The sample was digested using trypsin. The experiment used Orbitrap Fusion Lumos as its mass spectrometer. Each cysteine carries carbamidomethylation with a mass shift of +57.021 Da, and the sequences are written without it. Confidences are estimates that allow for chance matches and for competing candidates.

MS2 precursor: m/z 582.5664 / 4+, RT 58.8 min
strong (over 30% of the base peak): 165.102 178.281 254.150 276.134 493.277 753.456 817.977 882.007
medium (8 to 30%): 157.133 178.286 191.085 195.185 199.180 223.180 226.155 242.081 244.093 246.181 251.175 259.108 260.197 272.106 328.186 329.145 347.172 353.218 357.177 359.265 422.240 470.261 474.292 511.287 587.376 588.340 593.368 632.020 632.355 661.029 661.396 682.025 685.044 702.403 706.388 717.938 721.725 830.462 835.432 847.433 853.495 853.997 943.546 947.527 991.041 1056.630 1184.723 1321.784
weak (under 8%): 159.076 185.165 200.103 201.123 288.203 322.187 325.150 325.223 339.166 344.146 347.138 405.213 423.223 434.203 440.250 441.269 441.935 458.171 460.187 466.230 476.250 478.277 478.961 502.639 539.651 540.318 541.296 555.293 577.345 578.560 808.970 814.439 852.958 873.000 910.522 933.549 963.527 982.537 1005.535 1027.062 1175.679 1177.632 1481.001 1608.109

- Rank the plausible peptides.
  FQASMGAEAIHKLLQDIDLVK
Chance of being right: 0.99
Next best: nothing close

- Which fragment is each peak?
  m/z 159.08: int(AS)
m/z 200.10: int(QA)
m/z 244.09: int(QD)
m/z 246.18: y2
m/z 259.11: b2-NH3
m/z 276.13: b2
m/z 322.19: int(AIH)
m/z 328.19: int(DLV)
m/z 329.15: int(GAEA)
m/z 344.15: int(DID)
m/z 347.14: int(ASMG)
m/z 347.17: b3
m/z 357.18: int(LQD)
m/z 359.27: y3
m/z 434.20: b4
m/z 441.27: y11³⁺
m/z 470.26: int(LLQD)
m/z 474.29: y4
m/z 478.96: y12³⁺
m/z 502.64: y13³⁺
m/z 587.38: y5
m/z 588.34: y16³⁺
m/z 632.02: y17³⁺
m/z 632.36: y17³⁺ 13C
m/z 661.03: y18³⁺
m/z 661.40: y11²⁺
m/z 702.40: y6
m/z 717.94: y12²⁺
m/z 753.46: y13²⁺
m/z 808.97: y14-H2O²⁺
m/z 817.98: y14²⁺
m/z 830.46: y7
m/z 853.50: y15²⁺
m/z 854.00: y15²⁺ 13C
m/z 873.00: y16-H2O²⁺
m/z 882.01: y16²⁺
m/z 943.55: y8
m/z 947.53: y17²⁺
m/z 982.54: y18-NH3²⁺
m/z 991.04: y18²⁺
m/z 1056.63: y9
m/z 1184.72: y10
m/z 1321.78: y11

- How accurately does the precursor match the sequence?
  Taking 582.5662 as the calculated m/z, the error equals +0.4 ppm.

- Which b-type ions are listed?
  b2, b3 and b4.

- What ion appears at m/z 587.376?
  Peak at m/z 587.376, assigned y5: the last 5 residues (IDLVK), charge 1+.